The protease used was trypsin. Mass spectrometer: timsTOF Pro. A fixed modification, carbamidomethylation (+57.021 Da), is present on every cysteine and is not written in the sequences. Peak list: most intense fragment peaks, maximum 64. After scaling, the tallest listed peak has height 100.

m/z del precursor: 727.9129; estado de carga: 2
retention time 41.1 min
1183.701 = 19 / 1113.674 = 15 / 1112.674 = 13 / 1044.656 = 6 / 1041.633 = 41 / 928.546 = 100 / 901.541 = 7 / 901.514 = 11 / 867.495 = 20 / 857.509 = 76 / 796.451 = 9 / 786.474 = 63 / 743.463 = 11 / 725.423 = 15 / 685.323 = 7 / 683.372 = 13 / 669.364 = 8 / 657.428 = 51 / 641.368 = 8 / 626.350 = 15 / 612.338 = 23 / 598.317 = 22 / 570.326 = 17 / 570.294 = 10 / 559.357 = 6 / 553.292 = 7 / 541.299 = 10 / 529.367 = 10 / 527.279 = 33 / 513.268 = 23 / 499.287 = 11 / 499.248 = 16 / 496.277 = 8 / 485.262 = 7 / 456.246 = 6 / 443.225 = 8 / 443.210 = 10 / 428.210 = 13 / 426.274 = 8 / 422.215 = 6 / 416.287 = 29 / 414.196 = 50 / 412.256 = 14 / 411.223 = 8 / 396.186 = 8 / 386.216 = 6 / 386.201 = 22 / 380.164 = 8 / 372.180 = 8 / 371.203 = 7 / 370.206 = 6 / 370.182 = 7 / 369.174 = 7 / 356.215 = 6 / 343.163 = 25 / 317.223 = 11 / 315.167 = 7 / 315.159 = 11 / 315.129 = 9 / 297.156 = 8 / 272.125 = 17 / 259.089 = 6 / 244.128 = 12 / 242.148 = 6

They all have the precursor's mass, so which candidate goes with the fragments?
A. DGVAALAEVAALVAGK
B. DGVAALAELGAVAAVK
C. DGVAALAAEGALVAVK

C, which is DGVAALAAEGALVAVK. Matches (b and y ions) = 10 for A, 11 for B and 16 for C.

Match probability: 99%
Interpreted peaks: internal VAA at 242.15 | a3 at 244.13 | b3 at 272.13 | a4 at 315.17 | y3 at 317.22 | b4 at 343.16 | a5 at 386.20 | b5-H2O at 396.19 | b5 at 414.20 | y4 at 416.29 | a6 at 499.29 | b6 at 527.28 | y5 at 529.37 | a7 at 570.33 | b7 at 598.32 | y7 at 657.43 | b8 at 669.36 | y8 at 786.47 | y9 at 857.51 | y10 at 928.55 | y11 at 1041.63 | y12 at 1112.67 | y12 M+1 at 1113.67 | y13 at 1183.70